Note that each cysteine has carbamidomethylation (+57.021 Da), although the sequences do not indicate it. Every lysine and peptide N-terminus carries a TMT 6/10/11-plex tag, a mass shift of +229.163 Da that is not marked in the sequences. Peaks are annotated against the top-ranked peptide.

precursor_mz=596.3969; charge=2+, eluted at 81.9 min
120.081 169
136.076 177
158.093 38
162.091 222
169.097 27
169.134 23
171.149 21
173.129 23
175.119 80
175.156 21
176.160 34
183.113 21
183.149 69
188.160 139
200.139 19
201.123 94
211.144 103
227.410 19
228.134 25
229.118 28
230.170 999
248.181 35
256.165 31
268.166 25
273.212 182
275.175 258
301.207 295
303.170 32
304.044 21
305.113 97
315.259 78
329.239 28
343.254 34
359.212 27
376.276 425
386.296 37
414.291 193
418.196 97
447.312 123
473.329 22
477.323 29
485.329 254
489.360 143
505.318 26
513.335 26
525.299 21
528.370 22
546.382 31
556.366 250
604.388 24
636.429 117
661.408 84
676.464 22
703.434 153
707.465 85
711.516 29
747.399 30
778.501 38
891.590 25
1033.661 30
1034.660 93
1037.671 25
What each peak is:
* 230.170 = whole tag
* 376.276 = y1
* 301.207 = b1
* 485.329 = b3
* 556.366 = b4
* 414.291 = b2
* 273.212 = a1
* 120.081 = imm(F)
* 703.434 = b5
* 489.360 = y2
* 636.429 = y3
* 707.465 = y4
* 778.501 = y5
* 386.296 = a2
* 256.165 = int(LAA)
* 891.590 = y6
* 528.370 = a4
Ranked matches:
#1 ALAAFLK, 99%
Formula: C52[13C]8H100N10[15N]2O12; Calculated monoisotopic mass: 1190.7793 Da; Matched intensity: 57%; Residues whose order the peaks leave open: none

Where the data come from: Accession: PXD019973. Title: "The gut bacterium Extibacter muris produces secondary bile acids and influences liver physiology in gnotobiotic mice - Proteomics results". Sample species: Mus musculus. Liver lysed in urea/CHAPS buffer, desalted, TMT-10-plex labelled; nano-UPLC (C18, 150 min gradient) on Q Exactive HF; search against mouse UniProt in ProteomeDiscoverer 2.2. Cleavage enzyme: trypsin. Recorded on Q Exactive HF.